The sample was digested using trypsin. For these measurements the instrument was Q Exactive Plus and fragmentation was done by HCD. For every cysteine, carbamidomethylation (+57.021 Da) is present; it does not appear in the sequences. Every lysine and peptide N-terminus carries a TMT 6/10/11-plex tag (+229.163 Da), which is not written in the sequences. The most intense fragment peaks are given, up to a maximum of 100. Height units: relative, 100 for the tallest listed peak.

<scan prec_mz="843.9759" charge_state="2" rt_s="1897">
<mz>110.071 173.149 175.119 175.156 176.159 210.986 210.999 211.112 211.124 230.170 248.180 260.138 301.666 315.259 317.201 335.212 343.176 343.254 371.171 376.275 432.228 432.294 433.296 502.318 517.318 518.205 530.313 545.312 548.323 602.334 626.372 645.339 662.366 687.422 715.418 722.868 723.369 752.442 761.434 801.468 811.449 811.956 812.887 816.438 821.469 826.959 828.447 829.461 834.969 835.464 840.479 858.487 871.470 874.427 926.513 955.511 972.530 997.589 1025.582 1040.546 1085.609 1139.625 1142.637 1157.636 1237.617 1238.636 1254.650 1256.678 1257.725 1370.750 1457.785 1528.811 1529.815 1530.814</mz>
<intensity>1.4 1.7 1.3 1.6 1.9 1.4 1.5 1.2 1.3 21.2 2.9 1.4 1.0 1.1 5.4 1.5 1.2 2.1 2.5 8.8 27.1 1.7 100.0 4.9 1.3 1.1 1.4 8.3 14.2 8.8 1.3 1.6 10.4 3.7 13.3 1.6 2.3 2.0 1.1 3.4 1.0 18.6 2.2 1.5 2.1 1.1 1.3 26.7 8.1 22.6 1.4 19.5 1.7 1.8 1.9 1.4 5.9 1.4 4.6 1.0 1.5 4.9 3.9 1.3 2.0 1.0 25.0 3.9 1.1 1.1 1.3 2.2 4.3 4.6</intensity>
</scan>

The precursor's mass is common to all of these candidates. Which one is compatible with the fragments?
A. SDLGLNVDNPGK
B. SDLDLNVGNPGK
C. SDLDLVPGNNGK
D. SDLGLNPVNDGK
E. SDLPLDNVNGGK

It is D, SDLGLNPVNDGK.

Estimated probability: 0.99
Fragment matches:
* 230.170 = intact tag
* 317.201 = b1+
* 376.275 = y1+
* 432.228 = b2+
* 433.296 = y2+
* 517.318 = a3+
* 530.313 = y3-H2O+
* 545.312 = b3+
* 548.323 = y3+
* 602.334 = b4+
* 645.339 = y4-NH3+
* 662.366 = y4+
* 687.422 = a5+
* 715.418 = b5+
* 761.434 = y5+
* 801.468 = a6+
* 811.449 = b6-H2O+
* 829.461 = b6+
* 834.969 = prec-H2O++
* 835.464 = prec-NH3++
* 840.479 = y6-H2O+
* 858.487 = y6+
* 926.513 = b7+
* 955.511 = y7-NH3+
* 972.530 = y7+
* 997.589 = a8+
* 1025.582 = b8+
* 1085.609 = y8+
* 1139.625 = b9+
* 1142.637 = y9+
* 1237.617 = b10-NH3+
* 1254.650 = b10+
* 1370.750 = y11+